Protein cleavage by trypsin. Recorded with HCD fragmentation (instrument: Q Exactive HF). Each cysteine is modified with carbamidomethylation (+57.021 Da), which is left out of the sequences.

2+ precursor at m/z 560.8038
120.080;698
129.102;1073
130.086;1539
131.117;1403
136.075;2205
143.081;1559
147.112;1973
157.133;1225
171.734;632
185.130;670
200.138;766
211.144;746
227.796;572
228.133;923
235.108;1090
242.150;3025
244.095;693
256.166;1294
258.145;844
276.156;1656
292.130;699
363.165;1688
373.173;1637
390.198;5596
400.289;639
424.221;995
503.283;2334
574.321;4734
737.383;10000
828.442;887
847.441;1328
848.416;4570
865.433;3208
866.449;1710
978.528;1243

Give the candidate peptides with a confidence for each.
AAIQYAINEK
Estimated confidence: 99%

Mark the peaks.
129.102 -> y1-H2O+; 130.086 -> y1-NH3+; 136.075 -> Y immonium; 143.081 -> b2+; 147.112 -> y1+; 157.133 -> AI-CO internal; 185.130 -> AI internal; 200.138 -> IN-CO internal; 228.133 -> IN internal; 235.108 -> YA internal; 242.150 -> IQ internal; 244.095 -> NE internal; 256.166 -> b3+; 258.145 -> y2-H2O+; 276.156 -> y2+; 292.130 -> QY internal; 363.165 -> QYA internal; 373.173 -> y3-NH3+; 390.198 -> y3+; 424.221 -> y7-H2O++; 503.283 -> y4+; 574.321 -> y5+; 737.383 -> y6+; 847.441 -> y7-H2O+; 848.416 -> y7-NH3+; 865.433 -> y7+; 978.528 -> y8+

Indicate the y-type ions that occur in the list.
y1, y2, y3, y4, y5, y6, y7 and y8.

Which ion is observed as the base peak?
The annotation at m/z 737.383 is y6+, which stands for the last 6 residues (YAINEK), charge 1+.

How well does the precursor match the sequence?
Against the calculated m/z of 560.8035, the error is +0.6 ppm.